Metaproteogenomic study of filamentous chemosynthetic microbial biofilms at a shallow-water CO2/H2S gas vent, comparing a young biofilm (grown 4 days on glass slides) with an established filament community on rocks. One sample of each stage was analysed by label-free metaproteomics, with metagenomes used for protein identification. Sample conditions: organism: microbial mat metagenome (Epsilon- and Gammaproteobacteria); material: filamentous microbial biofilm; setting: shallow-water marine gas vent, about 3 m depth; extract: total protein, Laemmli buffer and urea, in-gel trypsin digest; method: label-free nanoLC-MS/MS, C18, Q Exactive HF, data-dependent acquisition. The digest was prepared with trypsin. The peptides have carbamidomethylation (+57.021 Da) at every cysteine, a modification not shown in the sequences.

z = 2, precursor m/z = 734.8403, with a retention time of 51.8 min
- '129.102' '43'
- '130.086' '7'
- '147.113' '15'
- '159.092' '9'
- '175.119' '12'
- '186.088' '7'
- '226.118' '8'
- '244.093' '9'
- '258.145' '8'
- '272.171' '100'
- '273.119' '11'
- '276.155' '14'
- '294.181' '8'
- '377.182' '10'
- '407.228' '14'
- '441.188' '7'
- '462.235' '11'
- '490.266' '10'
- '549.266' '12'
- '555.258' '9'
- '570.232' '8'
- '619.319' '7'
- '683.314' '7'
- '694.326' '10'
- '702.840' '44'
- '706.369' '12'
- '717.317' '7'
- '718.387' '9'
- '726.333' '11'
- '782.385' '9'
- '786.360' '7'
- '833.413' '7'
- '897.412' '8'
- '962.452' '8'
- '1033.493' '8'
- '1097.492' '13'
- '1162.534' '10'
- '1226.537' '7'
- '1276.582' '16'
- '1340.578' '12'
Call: KNEAEDVQNM(ox)FK [very high]
Modified residues: oxidation on M10 | Monoisotopic mass: 1467.6664 Da | Error: -0.2 ppm | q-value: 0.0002 | Measured neutral mass: 1467.666 Da
Peak identities:
y1-H2O+ 129.102
y1-NH3+ 130.086
y1+ 147.113
b2-NH3+ 226.118
y2+ 294.181
y4+ 555.258
y5-CH4SO+ 619.319
y5+ 683.314
precursor-CH4SO++ 702.840
y6-CH4SO+ 718.387
precursor-NH3++ 726.333
y6+ 782.385
b7+ 786.360
y7-CH4SO+ 833.413
y7+ 897.412
y8-CH4SO+ 962.452
y9-CH4SO+ 1033.493
y9+ 1097.492
y10-CH4SO+ 1162.534
y10+ 1226.537
y11-CH4SO+ 1276.582
y11+ 1340.578